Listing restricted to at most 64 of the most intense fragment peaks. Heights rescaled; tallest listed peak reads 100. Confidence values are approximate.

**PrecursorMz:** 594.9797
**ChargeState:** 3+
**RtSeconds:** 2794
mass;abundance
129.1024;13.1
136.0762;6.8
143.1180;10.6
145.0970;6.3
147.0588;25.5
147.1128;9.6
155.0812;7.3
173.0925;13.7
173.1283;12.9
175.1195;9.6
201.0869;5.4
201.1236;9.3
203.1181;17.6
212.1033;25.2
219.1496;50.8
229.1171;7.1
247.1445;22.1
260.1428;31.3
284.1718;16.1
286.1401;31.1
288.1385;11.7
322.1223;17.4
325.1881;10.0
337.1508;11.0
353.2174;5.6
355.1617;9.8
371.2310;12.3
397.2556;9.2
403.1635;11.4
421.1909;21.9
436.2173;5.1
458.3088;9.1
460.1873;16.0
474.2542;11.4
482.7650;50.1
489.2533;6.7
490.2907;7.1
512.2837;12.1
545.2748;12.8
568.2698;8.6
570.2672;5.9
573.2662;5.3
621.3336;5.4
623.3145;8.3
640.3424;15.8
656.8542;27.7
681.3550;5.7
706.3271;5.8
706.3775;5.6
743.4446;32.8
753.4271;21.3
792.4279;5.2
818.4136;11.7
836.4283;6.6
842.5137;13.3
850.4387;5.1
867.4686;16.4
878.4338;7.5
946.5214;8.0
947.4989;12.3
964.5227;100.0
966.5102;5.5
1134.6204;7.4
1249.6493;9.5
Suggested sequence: (+43.01)-VFMLDGLPNLQDLHK
Probability correct: 80%
Close rivals: nothing close
Precursor neutral mass: 1781.917 Da
Annotated peaks: 964.5227 y8; 482.7650 y8++; 286.1401 int LDG; 421.1909 b3; 753.4271 y6; 867.4686 y7; 284.1718 y2; 640.3424 y5; 129.1024 y1-H2O; 947.4989 y8-NH3; 512.2837 y4; 474.2542 y8-NH3++; 325.1881 int LPN; 147.1128 y1; 1249.6493 y11; 397.2556 y3; 568.2698 int PNLQD; 623.3145 y5-NH3; 1134.6204 y10; 706.3271 b6; 681.3550 int PNLQDL; 850.4387 y7-NH3

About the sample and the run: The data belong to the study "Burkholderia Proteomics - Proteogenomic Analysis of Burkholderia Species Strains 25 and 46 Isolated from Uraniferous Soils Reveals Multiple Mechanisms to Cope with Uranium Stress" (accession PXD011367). The sample was prepared from Burkholderia sp. H5.7(2011). Protein cleavage by trypsin. Acquisition was done on Q Exactive.